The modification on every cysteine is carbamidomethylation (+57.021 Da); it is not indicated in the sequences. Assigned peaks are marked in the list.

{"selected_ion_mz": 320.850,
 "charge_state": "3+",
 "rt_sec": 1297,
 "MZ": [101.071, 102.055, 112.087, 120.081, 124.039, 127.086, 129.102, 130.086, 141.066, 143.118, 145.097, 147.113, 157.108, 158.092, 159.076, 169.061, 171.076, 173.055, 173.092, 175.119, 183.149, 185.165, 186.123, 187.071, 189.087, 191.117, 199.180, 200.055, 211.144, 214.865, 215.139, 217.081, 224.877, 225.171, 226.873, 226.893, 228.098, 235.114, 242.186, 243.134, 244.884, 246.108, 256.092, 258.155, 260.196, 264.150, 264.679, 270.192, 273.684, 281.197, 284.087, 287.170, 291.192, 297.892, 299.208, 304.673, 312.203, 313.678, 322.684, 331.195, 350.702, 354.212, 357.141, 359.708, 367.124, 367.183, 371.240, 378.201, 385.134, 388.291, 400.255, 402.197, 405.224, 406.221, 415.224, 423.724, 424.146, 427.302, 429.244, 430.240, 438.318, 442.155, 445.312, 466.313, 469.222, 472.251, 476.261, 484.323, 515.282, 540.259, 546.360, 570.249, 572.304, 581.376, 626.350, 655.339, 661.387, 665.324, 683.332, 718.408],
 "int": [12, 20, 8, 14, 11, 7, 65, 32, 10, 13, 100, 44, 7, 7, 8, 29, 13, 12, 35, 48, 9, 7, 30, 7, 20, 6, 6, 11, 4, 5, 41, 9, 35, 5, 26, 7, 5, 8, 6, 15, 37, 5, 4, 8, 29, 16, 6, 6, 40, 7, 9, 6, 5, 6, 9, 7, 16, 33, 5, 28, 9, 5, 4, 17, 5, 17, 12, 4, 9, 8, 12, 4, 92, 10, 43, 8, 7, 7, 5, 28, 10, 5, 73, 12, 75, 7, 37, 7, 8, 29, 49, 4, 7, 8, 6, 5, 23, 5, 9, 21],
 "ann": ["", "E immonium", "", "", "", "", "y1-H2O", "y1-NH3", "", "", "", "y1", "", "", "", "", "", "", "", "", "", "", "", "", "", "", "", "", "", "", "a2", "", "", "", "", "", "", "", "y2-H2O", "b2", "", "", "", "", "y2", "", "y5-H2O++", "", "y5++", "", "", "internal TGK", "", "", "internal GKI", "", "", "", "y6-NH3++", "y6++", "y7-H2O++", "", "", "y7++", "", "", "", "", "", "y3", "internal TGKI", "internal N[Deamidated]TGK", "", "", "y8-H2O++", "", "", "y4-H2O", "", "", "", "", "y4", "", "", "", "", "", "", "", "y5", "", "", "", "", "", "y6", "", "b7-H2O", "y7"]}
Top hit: IEGN[Deamidated]TGKIK (99%)
Modifications: deamidation on N4
Chemical formula: C41H73N11O15
Calculated mass: 959.5288 Da
Matched intensity: 36%
Cleavages seen: 7 of 8
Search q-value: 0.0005

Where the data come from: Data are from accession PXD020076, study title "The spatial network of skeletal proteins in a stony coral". The sample analysed here came from Stylophora pistillata. The study maps spatial protein–protein interactions among the organic matrix proteins embedded in the skeleton of the stony coral Stylophora pistillata. Cleaned, powdered skeleton was chemically cross-linked with BS3, then decalcified in EDTA, giving EDTA-soluble and EDTA-insoluble protein fractions. Cross-linked peptides were identified by tandem mass spectrometry to build interaction networks. The sample: material: skeleton (cleaned skeletal powder); treatment: BS3 cross-linking; extract: EDTA-insoluble skeletal organic matrix. Digestion: trypsin. Recorded on Q Exactive HF.